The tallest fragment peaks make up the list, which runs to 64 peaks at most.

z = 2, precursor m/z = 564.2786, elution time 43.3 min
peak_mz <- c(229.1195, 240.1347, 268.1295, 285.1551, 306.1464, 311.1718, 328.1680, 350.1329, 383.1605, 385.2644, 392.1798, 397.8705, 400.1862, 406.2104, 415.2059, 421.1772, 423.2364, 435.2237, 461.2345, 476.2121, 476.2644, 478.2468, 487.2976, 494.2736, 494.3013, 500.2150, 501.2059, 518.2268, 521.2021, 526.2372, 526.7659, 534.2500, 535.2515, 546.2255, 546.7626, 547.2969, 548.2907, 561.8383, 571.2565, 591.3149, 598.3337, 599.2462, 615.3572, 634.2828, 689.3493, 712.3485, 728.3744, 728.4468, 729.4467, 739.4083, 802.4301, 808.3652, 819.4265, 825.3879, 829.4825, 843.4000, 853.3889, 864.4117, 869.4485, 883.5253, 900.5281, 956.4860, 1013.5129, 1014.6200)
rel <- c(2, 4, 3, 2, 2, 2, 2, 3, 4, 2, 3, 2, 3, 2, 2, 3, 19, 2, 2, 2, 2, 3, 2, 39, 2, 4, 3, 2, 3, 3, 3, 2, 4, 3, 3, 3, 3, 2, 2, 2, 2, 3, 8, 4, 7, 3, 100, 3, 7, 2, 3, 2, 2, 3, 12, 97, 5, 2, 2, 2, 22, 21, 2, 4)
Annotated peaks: 423.24 y3 +FTR; 494.27 y4 +A; 728.37 y6 +YA; 843.40 y7 +D; 956.49 y8 +L; 285.16 b3 +GNL; 400.19 b4 +D; 634.28 b6 +YA; 406.21 y3-NH3; 476.26 y4-H2O; 547.30 y5-H2O; 825.39 y7-H2O; 526.77 y9-H2O^2; 268.13 b3-NH3; 383.16 b4-NH3; 546.23 b5-NH3; 229.12 internal LD; 306.15 internal YAA; 350.13 internal DYA; 392.18 internal LDY
Possible sequences:
1) GNLDYAAFTR: firm
Modified residues: none; Calculated monoisotopic mass: 1126.5407 Da; Mass error: +1.7 ppm; Explained intensity: 68%; Bond coverage: 5 of 9; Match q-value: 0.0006; Neutral mass: 1126.543 Da

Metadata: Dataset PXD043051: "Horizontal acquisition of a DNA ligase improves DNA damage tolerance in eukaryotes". The sample was obtained from Adineta vaga. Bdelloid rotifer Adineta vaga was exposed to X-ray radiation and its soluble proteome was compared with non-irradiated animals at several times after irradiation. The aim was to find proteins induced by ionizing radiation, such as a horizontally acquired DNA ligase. Recorded for this sample: material: whole animal soluble protein extract. Digestion enzyme: trypsin. MS used: timsTOF Pro.